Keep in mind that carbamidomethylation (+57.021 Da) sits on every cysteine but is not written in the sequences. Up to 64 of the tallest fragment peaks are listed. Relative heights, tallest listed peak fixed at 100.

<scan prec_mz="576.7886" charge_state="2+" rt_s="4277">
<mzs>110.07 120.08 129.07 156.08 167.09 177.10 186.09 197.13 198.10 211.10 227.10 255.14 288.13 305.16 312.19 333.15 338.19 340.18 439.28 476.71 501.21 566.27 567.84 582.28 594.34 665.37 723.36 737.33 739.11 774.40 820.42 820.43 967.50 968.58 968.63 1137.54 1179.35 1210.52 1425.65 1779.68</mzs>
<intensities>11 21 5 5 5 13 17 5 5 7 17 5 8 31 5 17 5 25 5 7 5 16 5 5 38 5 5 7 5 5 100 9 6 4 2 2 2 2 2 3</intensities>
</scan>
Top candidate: AGGFPEPEIVH
Match confidence: 99%
Modifications: none; Theoretical neutral mass: 1151.5611 Da; Precursor error: +1.3 ppm; Cleavages seen: 6 of 10; Measured neutral mass: 1151.563 Da
Peak assignments: 820.42: y7, 594.34: y5, 305.16: a4, 340.18: int PEI, 120.08: imm(F), 227.10: int PE, 186.09: b3, 333.15: b4, 110.07: imm(H), 967.50: y8, 129.07: b2, 255.14: y2, 723.36: y6

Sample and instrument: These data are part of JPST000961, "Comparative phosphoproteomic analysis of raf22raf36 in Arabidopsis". The sample comes from Arabidopsis thaliana. The peptides result from digestion with trypsin. Instrument of acquisition: TripleTOF 5600.